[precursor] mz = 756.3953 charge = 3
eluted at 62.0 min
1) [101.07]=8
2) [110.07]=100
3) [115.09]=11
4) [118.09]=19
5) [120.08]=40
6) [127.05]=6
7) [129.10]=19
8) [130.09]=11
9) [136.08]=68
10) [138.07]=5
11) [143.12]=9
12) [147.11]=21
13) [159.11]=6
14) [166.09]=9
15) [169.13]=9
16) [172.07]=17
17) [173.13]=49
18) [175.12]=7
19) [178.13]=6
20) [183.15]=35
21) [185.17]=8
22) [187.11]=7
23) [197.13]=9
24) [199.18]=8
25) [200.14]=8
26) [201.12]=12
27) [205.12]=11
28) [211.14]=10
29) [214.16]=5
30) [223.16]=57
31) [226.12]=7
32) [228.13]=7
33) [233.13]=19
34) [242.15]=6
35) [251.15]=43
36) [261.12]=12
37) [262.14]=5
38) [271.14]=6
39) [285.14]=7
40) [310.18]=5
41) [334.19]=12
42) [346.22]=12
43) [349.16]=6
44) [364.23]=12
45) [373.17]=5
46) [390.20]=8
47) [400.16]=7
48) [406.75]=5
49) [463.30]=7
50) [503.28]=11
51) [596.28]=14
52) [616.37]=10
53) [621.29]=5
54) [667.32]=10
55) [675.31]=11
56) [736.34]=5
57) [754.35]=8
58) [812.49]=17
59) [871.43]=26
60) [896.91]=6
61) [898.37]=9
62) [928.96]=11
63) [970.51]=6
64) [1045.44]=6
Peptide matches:
- SLPIPNHYGVDDFPVIIQDK (strong)
Chemical formula: C105H159N25O31
Precursor mass error: +0.3 ppm
Explained intensity: 54%
Cleavages seen: 8 of 19
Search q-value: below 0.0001
Precursor neutral mass: 2266.164 Da
Residues the ladder does not order: S1-L2, P3-I4, P5-F13, P14-V15
Peak assignments:
1) [101.07]=8 (Q immonium)
2) [110.07]=100 (H immonium)
3) [115.09]=11 (n/a)
4) [118.09]=19 (n/a)
5) [120.08]=40 (F immonium)
6) [127.05]=6 (n/a)
7) [129.10]=19 (y1-H2O)
8) [130.09]=11 (y1-NH3)
9) [136.08]=68 (Y immonium)
10) [138.07]=5 (n/a)
11) [143.12]=9 (n/a)
12) [147.11]=21 (y1)
13) [159.11]=6 (n/a)
14) [166.09]=9 (n/a)
15) [169.13]=9 (internal-PV-CO)
16) [172.07]=17 (n/a)
17) [173.13]=49 (a2)
18) [175.12]=7 (n/a)
19) [178.13]=6 (n/a)
20) [183.15]=35 (internal-LP-CO)
21) [185.17]=8 (n/a)
22) [187.11]=7 (n/a)
23) [197.13]=9 (internal-PV)
24) [199.18]=8 (n/a)
25) [200.14]=8 (n/a)
26) [201.12]=12 (b2)
27) [205.12]=11 (n/a)
28) [211.14]=10 (internal-LP)
29) [214.16]=5 (internal-IQ-CO)
30) [223.16]=57 (n/a)
31) [226.12]=7 (n/a)
32) [228.13]=7 (n/a)
33) [233.13]=19 (n/a)
34) [242.15]=6 (internal-IQ)
35) [251.15]=43 (n/a)
36) [261.12]=12 (n/a)
37) [262.14]=5 (y2)
38) [271.14]=6 (n/a)
39) [285.14]=7 (n/a)
40) [310.18]=5 (n/a)
41) [334.19]=12 (n/a)
42) [346.22]=12 (n/a)
43) [349.16]=6 (internal-PNH)
44) [364.23]=12 (n/a)
45) [373.17]=5 (y3-NH3)
46) [390.20]=8 (y3)
47) [400.16]=7 (n/a)
48) [406.75]=5 (y7++)
49) [463.30]=7 (n/a)
50) [503.28]=11 (y4)
51) [596.28]=14 (n/a)
52) [616.37]=10 (y5)
53) [621.29]=5 (n/a)
54) [667.32]=10 (n/a)
55) [675.31]=11 (n/a)
56) [736.34]=5 (n/a)
57) [754.35]=8 (n/a)
58) [812.49]=17 (y7)
59) [871.43]=26 (y15-H2O++)
60) [896.91]=6 (n/a)
61) [898.37]=9 (n/a)
62) [928.96]=11 (y16++)
63) [970.51]=6 (n/a)
64) [1045.44]=6 (n/a)

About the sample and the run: Proteolysis: trypsin. MS2 fragmentation method: HCD.